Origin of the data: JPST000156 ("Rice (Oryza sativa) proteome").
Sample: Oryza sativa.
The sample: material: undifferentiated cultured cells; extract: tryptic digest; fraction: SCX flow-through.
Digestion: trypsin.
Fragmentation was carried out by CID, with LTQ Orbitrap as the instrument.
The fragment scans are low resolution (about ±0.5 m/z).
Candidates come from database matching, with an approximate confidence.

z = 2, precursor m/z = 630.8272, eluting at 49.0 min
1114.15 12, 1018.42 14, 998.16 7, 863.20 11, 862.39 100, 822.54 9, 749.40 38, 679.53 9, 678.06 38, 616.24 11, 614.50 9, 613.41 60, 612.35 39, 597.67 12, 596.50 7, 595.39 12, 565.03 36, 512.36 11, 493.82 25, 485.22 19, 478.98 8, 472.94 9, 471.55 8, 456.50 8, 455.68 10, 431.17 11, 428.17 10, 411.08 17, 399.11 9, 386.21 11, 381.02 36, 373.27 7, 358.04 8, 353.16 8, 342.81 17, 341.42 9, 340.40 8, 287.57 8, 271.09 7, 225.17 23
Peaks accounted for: 678.06 [y5+], 749.40 [y6+], 862.39 [y7+], 1018.42 [y9+], 399.11 [b4+], 512.36 [b5+], 225.17 [b2-H2O+], 381.02 [b4-H2O+], 863.20 [y7+ isotope]
Sequence: ELGVLADWETK
Confidence: near certain, 99%
Modifications: none
Elemental formula: C57H89N13O19
Monoisotopic mass: 1259.6398 Da
Precursor mass error: +0.1 ppm
Matched intensity: 39%
Cleavages seen: 4 of 10
Measured neutral mass: 1259.640 Da
Residues whose order the peaks leave open: E1-L2, G3-V4, D7-K11